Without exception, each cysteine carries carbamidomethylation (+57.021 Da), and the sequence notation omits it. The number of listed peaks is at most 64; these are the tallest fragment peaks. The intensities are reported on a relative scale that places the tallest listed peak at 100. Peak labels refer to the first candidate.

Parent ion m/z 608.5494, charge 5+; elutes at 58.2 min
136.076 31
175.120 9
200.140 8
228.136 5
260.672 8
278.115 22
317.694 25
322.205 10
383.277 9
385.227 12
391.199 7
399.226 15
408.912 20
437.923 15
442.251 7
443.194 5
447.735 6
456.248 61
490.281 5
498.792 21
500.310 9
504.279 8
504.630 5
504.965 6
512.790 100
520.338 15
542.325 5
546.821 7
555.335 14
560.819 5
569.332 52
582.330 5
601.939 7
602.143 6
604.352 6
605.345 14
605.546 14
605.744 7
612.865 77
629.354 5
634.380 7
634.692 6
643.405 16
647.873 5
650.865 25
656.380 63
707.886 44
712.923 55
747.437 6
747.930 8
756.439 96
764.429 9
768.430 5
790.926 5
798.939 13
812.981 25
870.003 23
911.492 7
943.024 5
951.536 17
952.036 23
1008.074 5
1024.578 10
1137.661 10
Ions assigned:
175.120,y1
643.405,y5
322.205,y5^2
500.310,y8^2
612.865,y10^2
408.912,y10^3
656.380,y11^2
437.923,y11^3
712.923,y12^2
756.439,y13^2
504.630,y13^3
812.981,y14^2
542.325,y14^3
870.003,y15^2
951.536,y16^2
634.692,y16^3
1008.074,y17^2
383.277,b3
520.338,b4
260.672,b4^2
634.380,b5
317.694,b5^2
399.226,b6^2
911.492,b7
456.248,b7^2
1024.578,b8
512.790,b8^2
1137.661,b9
569.332,b9^2
650.865,b10^2
707.886,b11^2
764.429,b12^2
555.335,y9-H2O^2
604.352,y10-NH3^2
647.873,y11-NH3^2
747.437,y13-H2O^2
747.930,y13-NH3^2
943.024,y16-NH3^2
447.735,b7-NH3^2
504.279,b8-NH3^2
560.819,b9-NH3^2
798.939,b13-H2O^2
200.140,internal-NL-CO
228.136,internal-NL
278.115,internal-NY
391.199,internal-YNL
582.330,internal-PQKID
136.076,imm(Y)
504.965,y13^3+i
952.036,y16^2+i
Top hit: RLIHNYNLIYNLSLSPQKIDQALRR [0.99]
PTMs: none
Monoisotopic mass: 3037.6938 Da
Cleavages seen: 16 of 24
Source protein: Uncharacterized protein C1orf87 (C1orf87, Q8N0U7)
Species: Homo sapiens
Observed mass: 3037.711 Da
Order not fixed by the main ion series: R1-I3, P16-Q17, K18-D20, Q21-R24

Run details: The sample was sourced from Homo sapiens. The protease here was trypsin. Fragmentation was carried out by HCD.